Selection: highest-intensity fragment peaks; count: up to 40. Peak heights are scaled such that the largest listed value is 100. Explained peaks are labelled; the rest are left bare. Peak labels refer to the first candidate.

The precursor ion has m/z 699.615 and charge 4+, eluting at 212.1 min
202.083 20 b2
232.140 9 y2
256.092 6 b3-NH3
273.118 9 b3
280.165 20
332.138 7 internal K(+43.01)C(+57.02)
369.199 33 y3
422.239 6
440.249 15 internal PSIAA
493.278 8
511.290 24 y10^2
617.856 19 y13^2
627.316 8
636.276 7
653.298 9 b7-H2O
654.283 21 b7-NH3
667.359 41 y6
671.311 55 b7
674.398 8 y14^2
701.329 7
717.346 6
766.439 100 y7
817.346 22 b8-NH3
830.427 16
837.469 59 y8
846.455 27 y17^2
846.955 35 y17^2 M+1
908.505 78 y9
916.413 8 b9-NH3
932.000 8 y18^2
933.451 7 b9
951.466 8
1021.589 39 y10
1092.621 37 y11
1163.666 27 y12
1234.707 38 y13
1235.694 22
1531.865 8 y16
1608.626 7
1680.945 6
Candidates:
* NSAQGNVYVK(+43.01)C(+57.02)PSIAAAIAAVNALHGR [99%]
Modified residues: carbamylation on K10 and carbamidomethylation on C11
Monoisotopic mass: 2794.4297 Da
Bond coverage: 17 of 26
Protein: RNA-binding protein 39 (RBM39, Q14498)
Measured neutral mass: 2794.431 Da

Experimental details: Sample origin: Homo sapiens. Experimental condition: strain: LoVo. The digest was prepared with trypsin. Fragmentation = HCD.